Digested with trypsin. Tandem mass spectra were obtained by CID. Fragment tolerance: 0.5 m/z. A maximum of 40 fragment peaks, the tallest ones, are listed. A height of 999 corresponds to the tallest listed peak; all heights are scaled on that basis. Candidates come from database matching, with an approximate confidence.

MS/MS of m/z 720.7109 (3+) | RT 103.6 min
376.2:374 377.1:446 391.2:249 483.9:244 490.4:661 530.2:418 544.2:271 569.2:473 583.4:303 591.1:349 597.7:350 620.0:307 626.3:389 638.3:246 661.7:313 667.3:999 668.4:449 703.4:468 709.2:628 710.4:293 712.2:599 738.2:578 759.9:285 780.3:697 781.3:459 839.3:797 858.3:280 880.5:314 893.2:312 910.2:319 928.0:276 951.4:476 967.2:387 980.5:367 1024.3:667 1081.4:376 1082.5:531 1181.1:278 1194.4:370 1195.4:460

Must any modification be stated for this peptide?
Yes, it carries a TMT 6/10/11-plex tag on the N-terminus and carbamidomethylation on C1.

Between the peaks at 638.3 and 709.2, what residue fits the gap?
Subtraction gives 70.9, which matches the residue mass of alanine (A) (71.0).

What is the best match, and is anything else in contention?
(tmt)-C(cam)FTAAEAVDWLHELLR
Probability correct: 0.99

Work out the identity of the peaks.
391.2 = y6^2 or b5^2; 483.9 = y7^2; 530.2 = y4; 591.1 = y9^2 or y15^3; 597.7 = b9^2; 626.3 = y10^2; 638.3 = b3; 667.3 = y5; 668.4 = y5+i; 709.2 = b4; 710.4 = b4+i; 780.3 = b5 or y6; 880.5 = b13^2; 928.0 = b14-H2O^2; 980.5 = b7; 1081.4 = y8; 1194.4 = b9

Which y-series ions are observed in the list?
y4, y5, y7, y8 and y10.

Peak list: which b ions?
b3, b4, b7, b9 and b13.